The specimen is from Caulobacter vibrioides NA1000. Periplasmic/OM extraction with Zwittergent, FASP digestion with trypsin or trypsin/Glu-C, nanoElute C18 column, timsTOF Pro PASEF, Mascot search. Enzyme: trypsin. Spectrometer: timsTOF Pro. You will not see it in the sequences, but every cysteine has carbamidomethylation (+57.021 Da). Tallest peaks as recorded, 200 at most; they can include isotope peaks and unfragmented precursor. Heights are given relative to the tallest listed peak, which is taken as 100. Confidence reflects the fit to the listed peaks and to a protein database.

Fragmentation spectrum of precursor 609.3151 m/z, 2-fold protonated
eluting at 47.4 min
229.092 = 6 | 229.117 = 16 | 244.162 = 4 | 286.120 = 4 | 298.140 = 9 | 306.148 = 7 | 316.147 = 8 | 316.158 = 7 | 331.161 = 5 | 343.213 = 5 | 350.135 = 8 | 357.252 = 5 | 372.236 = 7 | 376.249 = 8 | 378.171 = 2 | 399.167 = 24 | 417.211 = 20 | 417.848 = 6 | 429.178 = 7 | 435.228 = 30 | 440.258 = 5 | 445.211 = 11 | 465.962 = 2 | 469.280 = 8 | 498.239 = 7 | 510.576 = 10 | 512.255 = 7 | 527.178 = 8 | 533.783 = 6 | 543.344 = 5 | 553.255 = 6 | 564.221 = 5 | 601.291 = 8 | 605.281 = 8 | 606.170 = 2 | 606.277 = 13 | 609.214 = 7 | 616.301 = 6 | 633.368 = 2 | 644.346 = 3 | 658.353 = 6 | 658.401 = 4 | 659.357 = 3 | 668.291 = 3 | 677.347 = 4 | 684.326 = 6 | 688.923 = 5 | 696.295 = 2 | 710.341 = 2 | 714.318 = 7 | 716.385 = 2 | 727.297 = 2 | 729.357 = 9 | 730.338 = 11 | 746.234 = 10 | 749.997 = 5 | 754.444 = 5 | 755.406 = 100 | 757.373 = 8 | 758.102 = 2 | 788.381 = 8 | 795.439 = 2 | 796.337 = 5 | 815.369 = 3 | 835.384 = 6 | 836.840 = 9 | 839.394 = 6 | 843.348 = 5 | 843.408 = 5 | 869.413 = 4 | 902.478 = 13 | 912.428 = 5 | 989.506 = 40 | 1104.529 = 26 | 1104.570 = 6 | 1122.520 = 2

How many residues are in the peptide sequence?
Its length is 10 residues.

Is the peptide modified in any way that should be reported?
No, none to report.

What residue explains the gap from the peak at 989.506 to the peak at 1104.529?
The residue mass of aspartate (D) is 115.027, which matches the gap of 115.023.

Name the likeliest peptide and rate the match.
LDSFPDWLPK
Confidence in the match: 0.99
Other candidates: none

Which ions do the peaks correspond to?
{"229.117": "b2", "244.162": "y2", "298.140": "b3-H2O", "316.147": "b3", "350.135": "internal-DSF", "357.252": "y3", "399.167": "internal-PDW", "445.211": "b4-H2O", "658.353": "y5", "659.357": "y5+i", "755.406": "y6", "902.478": "y7", "989.506": "y8", "1104.529": "y9"}

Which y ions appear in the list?
y2, y3, y5, y6, y7, y8 and y9.

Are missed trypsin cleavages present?
None.